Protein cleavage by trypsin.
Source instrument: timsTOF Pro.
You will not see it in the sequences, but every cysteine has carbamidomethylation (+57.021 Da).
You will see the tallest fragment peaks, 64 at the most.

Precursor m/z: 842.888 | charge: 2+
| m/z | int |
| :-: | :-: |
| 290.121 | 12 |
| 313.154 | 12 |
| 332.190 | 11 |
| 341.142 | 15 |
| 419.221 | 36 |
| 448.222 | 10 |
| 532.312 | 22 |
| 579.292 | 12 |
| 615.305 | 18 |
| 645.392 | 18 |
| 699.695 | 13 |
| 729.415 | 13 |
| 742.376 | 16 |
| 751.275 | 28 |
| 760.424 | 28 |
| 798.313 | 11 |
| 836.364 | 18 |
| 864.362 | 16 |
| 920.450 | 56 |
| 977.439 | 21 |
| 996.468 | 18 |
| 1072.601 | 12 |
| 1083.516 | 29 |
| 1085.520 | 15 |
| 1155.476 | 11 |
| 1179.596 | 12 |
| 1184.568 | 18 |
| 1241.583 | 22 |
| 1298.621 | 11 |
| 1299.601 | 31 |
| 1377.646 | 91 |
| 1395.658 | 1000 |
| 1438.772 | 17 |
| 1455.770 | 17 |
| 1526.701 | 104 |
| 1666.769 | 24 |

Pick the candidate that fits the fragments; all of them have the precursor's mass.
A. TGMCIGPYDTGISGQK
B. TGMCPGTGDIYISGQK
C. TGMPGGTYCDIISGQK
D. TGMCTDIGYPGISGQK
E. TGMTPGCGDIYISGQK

Best fit: C

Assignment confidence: 99%
Matched peaks:
290.121	b3
313.154	internal PGGT
332.190	y3
419.221	y4
532.312	y5
645.392	y6
760.424	y7
920.450	y8
1083.516	y9
1184.568	y10
1241.583	y11
1298.621	y12
1377.646	y13-H2O
1395.658	y13
1526.701	y14